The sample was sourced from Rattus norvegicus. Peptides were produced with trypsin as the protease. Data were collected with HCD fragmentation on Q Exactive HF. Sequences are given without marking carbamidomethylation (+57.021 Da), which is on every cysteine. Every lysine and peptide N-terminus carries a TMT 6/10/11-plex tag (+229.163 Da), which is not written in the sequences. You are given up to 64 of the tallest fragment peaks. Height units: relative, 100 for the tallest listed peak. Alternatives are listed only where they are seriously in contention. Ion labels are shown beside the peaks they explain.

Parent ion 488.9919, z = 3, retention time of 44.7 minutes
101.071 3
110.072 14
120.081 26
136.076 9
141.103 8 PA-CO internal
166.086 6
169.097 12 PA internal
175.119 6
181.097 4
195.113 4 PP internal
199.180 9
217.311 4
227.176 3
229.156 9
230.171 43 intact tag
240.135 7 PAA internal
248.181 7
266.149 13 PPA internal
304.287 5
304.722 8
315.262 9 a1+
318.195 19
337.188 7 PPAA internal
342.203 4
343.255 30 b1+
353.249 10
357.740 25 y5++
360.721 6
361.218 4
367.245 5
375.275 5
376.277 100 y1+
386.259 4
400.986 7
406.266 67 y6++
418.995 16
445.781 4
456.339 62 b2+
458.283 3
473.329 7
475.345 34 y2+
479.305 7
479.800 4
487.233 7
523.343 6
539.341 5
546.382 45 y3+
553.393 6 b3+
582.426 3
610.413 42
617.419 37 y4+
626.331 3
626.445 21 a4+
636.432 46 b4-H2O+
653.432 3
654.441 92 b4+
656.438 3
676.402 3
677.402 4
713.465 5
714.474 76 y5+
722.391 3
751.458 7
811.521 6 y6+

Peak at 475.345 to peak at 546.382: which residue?
Taking the difference yields 71.037, in agreement with alanine (A), residue mass 71.037.

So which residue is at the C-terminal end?
The residue is lysine (K).

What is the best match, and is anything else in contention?
ILPTPPAAVK
Assignment confidence: very strong

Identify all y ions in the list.
y1, y2, y3, y4, y5 and y6.

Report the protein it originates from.
Inositol hexakisphosphate and diphosphoinositol-pentakisphosphate kinase (Ppip5k2, A0ABK0LQY2), residues 1188 to 1197 (other genes whose proteins hold it: 1).

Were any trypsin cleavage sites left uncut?
None were missed.